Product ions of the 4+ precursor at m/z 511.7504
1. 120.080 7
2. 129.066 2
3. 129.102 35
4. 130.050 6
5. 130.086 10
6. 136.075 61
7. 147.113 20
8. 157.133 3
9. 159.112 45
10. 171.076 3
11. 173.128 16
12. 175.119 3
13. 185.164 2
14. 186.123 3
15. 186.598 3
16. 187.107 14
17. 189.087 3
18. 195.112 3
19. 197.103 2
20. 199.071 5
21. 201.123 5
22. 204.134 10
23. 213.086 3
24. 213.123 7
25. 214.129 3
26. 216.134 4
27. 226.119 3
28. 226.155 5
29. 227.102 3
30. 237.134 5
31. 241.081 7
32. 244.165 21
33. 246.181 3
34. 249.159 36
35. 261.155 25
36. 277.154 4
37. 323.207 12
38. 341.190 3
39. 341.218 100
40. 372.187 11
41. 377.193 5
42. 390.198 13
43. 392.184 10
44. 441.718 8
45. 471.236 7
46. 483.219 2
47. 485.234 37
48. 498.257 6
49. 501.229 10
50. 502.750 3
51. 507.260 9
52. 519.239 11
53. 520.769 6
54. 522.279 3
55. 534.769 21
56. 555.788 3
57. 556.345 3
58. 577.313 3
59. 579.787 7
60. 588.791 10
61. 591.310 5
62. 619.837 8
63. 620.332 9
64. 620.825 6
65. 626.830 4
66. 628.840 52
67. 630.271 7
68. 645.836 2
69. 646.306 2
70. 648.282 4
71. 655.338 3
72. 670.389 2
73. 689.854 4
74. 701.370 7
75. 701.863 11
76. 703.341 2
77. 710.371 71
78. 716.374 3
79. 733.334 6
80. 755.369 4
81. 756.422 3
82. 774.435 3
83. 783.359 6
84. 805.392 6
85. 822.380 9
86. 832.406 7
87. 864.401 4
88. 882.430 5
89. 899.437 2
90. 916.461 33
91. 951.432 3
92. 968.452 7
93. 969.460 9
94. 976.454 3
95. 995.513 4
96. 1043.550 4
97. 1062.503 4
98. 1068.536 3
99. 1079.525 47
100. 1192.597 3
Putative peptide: SVSTDKDVHVIAGSEEEGGK, 99%
Calculated mass: 2042.9756 Da; Share of listed intensity explained: 30%; Bond coverage: 14 of 19; Protein match: Uncharacterized protein (AXG93_163s1270, A0A176VCA7); Residues: 344-363; Taxon: Marchantia polymorpha; Order not fixed by the main ion series: S1-V2, S3-D7
Interpreted peaks:
m/z 129.102: y1-H2O
m/z 130.086: y1-NH3
m/z 147.113: y1
m/z 159.112: a2
m/z 186.123: y2-H2O
m/z 186.598: y4-H2O 2+
m/z 187.107: b2
m/z 204.134: y2
m/z 261.155: y3
m/z 372.187: y4-H2O
m/z 390.198: y4
m/z 485.234: b9 2+
m/z 501.229: y5-H2O
m/z 519.239: y5
m/z 534.769: b10 2+
m/z 591.310: b11 2+
m/z 626.830: b12 2+
m/z 630.271: y6-H2O
m/z 648.282: y6
m/z 655.338: b13 2+
m/z 689.854: b14-H2O 2+
m/z 733.334: b7
m/z 832.406: b8
m/z 969.460: b9
m/z 976.454: y10
m/z 1068.536: b10
Probably mixed in: LYGRPEFNSKPPK/3 at m/z 511.61, with y2 244.165, b2 277.154, y3 341.218, y5 556.345, y6 670.389, b6 716.374, y9 1043.550

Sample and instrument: The sample was taken from Marchantia polymorpha. Protease used: trypsin. The measurements used Orbitrap Exploris 480 as the mass spectrometer and HCD for fragmentation.